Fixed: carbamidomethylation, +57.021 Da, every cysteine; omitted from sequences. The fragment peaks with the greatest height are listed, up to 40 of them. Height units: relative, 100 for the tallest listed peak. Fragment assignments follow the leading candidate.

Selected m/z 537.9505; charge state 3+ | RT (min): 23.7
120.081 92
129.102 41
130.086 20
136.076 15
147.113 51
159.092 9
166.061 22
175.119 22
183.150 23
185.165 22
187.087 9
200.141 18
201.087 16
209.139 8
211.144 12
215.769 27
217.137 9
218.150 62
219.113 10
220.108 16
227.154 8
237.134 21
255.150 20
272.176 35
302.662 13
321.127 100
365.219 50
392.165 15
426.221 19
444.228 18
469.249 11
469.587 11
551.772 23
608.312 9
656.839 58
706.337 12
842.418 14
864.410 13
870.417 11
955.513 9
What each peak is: y1 +R (175.119) | y9++ (444.228) | y11++ +SQ (551.772) | y12++ +L (608.312) | y13++ +P (656.839) | y9-NH3 (870.417) | a2 (272.176) | imm W (159.092)
Suggested sequence: WIPLSQPSGSGGNRR, high
Molecular formula: C69H110N24O21
Precursor mass error: +1.2 ppm
Share of listed intensity explained: 19%
Backbone bonds with an ion: 5 of 14
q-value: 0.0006
Species: Echinococcus multilocularis
Precursor neutral mass: 1610.830 Da
Residues the ladder does not order: W1-I2, S5-Q6, P7-R14

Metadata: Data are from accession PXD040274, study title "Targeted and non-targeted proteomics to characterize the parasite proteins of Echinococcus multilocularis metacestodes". The sample originates from Echinococcus multilocularis. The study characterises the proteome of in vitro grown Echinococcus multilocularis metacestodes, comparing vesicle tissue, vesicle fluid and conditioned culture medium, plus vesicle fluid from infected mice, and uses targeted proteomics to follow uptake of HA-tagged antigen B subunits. Conditions of this sample: material: metacestode vesicle tissue; method: nanoLC C18, Q Exactive, data-dependent label-free. The digesting enzyme was trypsin. Peptides were fragmented with HCD.